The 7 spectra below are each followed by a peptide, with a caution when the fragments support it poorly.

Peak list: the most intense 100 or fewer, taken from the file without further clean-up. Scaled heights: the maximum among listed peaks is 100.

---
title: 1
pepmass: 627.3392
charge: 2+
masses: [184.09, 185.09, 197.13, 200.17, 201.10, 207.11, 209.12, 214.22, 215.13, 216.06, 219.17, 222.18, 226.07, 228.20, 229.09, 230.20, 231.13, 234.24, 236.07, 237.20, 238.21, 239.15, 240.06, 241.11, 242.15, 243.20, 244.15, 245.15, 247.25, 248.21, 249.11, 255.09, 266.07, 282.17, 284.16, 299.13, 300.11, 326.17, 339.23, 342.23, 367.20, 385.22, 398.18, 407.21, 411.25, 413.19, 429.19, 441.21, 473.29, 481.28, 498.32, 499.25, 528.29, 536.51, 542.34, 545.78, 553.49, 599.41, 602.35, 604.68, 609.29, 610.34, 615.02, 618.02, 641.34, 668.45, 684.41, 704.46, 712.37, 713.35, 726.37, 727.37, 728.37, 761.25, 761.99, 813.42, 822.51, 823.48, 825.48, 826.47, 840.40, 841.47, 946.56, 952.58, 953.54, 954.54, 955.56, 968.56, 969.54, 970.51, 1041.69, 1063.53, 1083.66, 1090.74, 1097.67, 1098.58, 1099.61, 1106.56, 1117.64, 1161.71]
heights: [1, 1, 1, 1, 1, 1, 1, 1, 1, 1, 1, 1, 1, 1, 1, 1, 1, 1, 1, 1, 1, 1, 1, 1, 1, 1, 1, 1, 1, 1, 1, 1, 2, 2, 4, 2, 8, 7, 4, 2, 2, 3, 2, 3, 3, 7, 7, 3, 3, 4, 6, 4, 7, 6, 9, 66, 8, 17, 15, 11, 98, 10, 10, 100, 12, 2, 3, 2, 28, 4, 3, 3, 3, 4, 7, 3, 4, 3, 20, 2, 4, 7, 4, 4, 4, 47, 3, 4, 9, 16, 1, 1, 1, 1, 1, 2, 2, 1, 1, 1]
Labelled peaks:
282.17 b3-H2O
300.11 b3
385.22 a4
413.19 b4
528.29 y4
618.02 p-H2O++
641.34 y5
726.37 b7
841.47 y7
954.54 y8
955.56 y8 13C
1099.61 b10
Candidate: EIGISLLEEDK[+8.0142] (0.55); else EIGISLLEDEK[+8.0142] (0.35)
The peaks leave doubt about the order of one residue pair.
Measured neutral mass: 1252.664 Da

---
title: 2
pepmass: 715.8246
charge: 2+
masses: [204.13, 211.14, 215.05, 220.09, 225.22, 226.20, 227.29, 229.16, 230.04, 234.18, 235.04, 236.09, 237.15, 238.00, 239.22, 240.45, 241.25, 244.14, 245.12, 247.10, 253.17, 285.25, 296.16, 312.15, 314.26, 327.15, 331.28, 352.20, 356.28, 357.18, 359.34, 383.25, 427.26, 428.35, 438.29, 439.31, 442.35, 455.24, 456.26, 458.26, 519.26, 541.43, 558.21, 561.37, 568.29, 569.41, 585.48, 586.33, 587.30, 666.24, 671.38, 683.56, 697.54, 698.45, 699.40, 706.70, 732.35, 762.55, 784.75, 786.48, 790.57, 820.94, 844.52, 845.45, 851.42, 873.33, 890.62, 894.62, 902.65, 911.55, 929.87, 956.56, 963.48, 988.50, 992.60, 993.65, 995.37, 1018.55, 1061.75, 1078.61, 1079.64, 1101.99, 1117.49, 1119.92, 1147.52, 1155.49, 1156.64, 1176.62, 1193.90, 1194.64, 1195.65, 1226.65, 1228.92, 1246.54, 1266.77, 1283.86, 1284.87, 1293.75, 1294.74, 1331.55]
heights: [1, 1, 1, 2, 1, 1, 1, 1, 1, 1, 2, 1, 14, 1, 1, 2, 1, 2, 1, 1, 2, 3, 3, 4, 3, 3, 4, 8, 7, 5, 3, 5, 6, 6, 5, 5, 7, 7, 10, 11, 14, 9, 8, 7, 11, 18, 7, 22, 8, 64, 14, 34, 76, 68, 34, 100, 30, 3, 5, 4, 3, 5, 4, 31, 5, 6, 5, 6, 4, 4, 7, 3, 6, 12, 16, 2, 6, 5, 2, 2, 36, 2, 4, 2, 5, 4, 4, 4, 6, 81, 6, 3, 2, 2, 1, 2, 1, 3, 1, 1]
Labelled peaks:
237.15 b2
296.16 y2-H2O
314.26 y2
352.20 b3
439.31 b4
558.21 y4
568.29 b5-H2O
586.33 b5
587.30 b5 13C
666.24 y11++
671.38 a6
706.70 p-H2O++
732.35 y6
786.48 b7
845.45 y7
873.33 b8
988.50 b9
992.60 y8
993.65 y8 13C
1079.64 y9
1117.49 b10
1176.62 y10-H2O
1194.64 y10
1195.65 y10 13C
1246.54 b11
Candidate: VHDSFISSDEER[+10.0083] (0.99)
Modified residues: a heavy SILAC label on R12
Calculated mass: 1429.6349 Da
Protein's organism: Staphylococcus aureus
Measured neutral mass: 1429.635 Da

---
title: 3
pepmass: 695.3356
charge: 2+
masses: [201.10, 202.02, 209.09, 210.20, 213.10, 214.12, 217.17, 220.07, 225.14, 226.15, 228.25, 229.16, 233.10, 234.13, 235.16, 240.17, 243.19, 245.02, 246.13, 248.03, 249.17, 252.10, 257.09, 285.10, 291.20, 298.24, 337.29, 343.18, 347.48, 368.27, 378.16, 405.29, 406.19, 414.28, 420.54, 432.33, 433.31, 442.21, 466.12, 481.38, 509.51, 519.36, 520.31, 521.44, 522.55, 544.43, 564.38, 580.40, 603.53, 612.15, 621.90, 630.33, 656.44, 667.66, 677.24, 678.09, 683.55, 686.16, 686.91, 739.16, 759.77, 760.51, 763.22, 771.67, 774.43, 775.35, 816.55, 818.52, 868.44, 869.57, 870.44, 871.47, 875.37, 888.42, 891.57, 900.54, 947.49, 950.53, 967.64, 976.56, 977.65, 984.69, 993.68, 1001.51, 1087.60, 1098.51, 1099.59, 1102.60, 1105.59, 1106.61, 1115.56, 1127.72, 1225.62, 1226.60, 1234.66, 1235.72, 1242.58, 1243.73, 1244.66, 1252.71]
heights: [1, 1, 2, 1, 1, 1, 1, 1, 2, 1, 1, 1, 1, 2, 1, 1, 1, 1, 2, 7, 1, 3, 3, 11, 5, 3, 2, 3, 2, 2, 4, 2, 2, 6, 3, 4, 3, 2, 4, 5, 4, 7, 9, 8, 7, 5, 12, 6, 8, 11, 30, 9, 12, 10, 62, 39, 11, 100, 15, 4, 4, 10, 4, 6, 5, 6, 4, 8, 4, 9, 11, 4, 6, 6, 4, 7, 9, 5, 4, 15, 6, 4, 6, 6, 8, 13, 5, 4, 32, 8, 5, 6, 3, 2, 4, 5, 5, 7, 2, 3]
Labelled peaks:
285.10 b2
414.28 b3
621.90 y10++
630.33 b5
686.16 p-H2O++
760.51 y6
870.44 b7-H2O
871.47 b7-H2O 13C
888.42 b7
976.56 y8
977.65 y8 13C
1001.51 b8
1087.60 y9-H2O
1098.51 b9-NH3
1099.59 b9-NH3 13C
1105.59 y9
1106.61 y9 13C
1115.56 b9
1242.58 y10
1243.73 b10
1244.66 b10 13C
Candidate: FHETDEEINKK (0.99)
Modified residues: none
Calculated mass: 1388.6572 Da
Protein's organism: Staphylococcus aureus
Measured neutral mass: 1388.657 Da

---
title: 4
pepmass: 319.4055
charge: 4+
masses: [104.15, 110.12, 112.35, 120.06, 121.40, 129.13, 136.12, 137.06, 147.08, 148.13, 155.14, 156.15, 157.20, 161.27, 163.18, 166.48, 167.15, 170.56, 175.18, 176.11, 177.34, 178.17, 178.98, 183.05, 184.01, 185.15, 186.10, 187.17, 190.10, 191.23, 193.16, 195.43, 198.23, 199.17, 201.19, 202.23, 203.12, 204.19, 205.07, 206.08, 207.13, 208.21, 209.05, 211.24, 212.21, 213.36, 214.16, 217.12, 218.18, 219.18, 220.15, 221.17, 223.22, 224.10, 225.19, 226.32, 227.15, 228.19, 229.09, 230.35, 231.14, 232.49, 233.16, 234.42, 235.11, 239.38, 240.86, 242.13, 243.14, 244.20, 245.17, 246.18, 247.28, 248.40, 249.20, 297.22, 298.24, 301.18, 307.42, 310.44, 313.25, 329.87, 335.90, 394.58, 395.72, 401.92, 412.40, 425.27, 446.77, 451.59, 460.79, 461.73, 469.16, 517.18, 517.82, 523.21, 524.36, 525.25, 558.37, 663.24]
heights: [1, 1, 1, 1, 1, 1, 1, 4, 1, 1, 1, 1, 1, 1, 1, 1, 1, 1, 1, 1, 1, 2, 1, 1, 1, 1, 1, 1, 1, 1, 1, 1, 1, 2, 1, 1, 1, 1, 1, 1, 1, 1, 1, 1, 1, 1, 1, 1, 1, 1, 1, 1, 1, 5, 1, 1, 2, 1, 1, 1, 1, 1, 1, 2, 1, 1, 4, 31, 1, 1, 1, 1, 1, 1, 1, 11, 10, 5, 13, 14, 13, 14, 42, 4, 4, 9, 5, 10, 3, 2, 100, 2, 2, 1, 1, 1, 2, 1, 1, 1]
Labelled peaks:
137.06 y1-H2O
224.10 y2-H2O
242.13 y2
307.42 b8+++
401.92 y10+++
425.27 b7++
451.59 b8-H2O++
460.79 b8++
Candidate: AWHDHSDAISK[+8.0142] (0.75)
Measured neutral mass: 1273.593 Da

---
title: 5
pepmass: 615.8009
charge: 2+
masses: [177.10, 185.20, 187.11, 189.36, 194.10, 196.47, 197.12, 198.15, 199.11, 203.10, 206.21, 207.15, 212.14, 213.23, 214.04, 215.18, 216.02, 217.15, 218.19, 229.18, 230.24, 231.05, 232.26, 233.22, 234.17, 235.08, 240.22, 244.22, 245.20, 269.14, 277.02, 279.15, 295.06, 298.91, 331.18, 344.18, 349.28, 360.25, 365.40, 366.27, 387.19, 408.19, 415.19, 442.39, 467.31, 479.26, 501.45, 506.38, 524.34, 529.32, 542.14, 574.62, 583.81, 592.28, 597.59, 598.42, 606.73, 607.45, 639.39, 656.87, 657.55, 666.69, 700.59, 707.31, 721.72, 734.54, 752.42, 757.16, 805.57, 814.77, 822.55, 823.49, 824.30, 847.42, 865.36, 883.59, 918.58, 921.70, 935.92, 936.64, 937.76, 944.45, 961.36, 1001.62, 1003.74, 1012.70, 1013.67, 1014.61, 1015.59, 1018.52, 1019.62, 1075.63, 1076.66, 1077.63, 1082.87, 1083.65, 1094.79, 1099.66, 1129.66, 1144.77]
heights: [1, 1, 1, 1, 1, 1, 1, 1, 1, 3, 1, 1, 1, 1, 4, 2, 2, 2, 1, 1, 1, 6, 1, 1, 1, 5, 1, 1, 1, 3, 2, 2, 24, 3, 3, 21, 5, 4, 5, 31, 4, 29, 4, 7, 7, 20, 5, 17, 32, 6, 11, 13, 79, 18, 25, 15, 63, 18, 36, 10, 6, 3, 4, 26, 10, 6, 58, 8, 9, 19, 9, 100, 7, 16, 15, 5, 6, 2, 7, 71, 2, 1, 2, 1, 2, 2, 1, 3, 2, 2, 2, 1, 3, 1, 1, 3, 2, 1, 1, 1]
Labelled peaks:
269.14 y2
279.15 b2
349.28 y3-NH3
366.27 y3
467.31 y4
479.26 b4
506.38 y5-H2O
524.34 y5
592.28 b5
606.73 p-H2O++
639.39 y6
707.31 b6
734.54 y7-H2O
752.42 y7
847.42 b8-H2O
865.36 b8
1083.65 y10
Candidate: M[+15.9949]MISLDGTPNK[+8.0142] (0.95)
Modified residues: oxidation on M1 and a heavy SILAC label on K11
Calculated mass: 1229.5875 Da
Protein's organism: Staphylococcus aureus
Measured neutral mass: 1229.587 Da

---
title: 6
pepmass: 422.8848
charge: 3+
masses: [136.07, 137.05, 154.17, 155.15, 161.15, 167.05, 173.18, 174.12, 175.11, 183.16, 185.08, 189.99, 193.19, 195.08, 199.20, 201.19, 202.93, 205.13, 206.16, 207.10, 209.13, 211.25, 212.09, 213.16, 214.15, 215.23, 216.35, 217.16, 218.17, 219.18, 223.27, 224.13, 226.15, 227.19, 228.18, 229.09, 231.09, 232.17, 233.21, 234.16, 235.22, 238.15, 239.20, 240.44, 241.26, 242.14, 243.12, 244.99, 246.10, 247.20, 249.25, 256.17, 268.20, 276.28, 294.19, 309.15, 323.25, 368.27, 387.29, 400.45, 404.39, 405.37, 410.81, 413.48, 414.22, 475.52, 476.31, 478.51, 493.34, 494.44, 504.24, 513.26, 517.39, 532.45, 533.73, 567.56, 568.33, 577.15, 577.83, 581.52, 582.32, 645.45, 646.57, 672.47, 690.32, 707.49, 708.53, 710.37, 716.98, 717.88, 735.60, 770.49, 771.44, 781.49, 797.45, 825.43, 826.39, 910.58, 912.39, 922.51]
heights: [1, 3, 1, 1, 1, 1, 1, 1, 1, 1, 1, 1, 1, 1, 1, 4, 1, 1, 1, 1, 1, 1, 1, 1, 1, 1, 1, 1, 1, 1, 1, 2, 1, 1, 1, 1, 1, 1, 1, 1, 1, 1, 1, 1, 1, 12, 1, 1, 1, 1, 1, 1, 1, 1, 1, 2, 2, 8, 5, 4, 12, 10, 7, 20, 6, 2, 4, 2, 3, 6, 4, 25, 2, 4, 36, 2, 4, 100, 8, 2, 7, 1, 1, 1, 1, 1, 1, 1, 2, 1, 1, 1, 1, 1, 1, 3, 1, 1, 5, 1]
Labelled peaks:
201.19 b2
242.14 y2
368.27 y6++
476.31 y8++
513.26 b9++
532.45 b5
533.73 y9++
568.33 y10-H2O++
577.15 y10++
Candidate: ISDSEIK[+8.0142]EDSK[+8.0142] (0.99)
Modified residues: a heavy SILAC label on K7 and a heavy SILAC label on K11
Calculated mass: 1265.6322 Da
Protein's organism: Staphylococcus aureus
Measured neutral mass: 1265.633 Da

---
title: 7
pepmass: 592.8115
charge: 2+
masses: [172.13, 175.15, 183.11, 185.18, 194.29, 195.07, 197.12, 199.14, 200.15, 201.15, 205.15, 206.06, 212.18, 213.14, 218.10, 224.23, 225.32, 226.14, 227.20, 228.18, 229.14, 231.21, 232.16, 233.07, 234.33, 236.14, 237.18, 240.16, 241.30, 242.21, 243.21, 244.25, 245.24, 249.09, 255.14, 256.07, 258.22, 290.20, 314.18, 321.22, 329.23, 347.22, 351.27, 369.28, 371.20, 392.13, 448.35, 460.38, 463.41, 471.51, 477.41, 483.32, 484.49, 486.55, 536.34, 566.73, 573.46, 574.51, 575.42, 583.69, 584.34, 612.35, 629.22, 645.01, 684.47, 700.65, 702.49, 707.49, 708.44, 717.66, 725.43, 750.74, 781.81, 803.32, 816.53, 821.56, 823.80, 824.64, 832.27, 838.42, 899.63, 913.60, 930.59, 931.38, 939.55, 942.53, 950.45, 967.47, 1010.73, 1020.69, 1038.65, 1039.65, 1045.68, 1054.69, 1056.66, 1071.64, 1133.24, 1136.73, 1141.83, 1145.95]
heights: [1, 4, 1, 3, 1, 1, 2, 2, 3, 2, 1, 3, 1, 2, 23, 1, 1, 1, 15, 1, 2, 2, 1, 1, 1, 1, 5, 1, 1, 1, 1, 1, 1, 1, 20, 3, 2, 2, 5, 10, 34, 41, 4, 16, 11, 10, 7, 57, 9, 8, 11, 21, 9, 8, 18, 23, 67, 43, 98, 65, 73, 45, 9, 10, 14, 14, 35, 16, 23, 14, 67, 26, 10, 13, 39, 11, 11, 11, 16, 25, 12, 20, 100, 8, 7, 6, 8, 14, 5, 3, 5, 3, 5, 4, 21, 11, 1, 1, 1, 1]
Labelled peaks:
200.15 y2-H2O
218.10 y2
227.20 a2
237.18 b2-H2O
255.14 b2
329.23 y3-H2O
347.22 y3
351.27 b3-H2O
369.28 b3
460.38 y4
483.32 b4
484.49 b4 13C
573.46 y5
583.69 p-H2O++
612.35 b5
684.47 y6-H2O
702.49 y6
707.49 b6-H2O
708.44 b6-NH3
725.43 b6
816.53 y7
821.56 b7-NH3
838.42 b7
930.59 y8
939.55 a8
950.45 b8-NH3
967.47 b8
1020.69 b9-H2O
1038.65 b9
1039.65 b9 13C
1045.68 y9
Candidate: [+26.0157]-LDNNEIIEAK (0.75)
Measured neutral mass: 1183.608 Da

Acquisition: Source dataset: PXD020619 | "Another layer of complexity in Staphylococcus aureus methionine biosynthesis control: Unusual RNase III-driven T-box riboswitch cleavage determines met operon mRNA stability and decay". Taxon: Staphylococcus aureus subsp. aureus str. Newman. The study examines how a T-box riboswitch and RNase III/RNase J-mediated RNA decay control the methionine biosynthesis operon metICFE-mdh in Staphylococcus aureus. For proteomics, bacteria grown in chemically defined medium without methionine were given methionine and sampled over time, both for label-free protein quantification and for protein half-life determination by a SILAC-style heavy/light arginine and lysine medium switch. Proteins were subjected to digestion with trypsin. Low-resolution MS/MS; allow 0.5 m/z on fragment masses.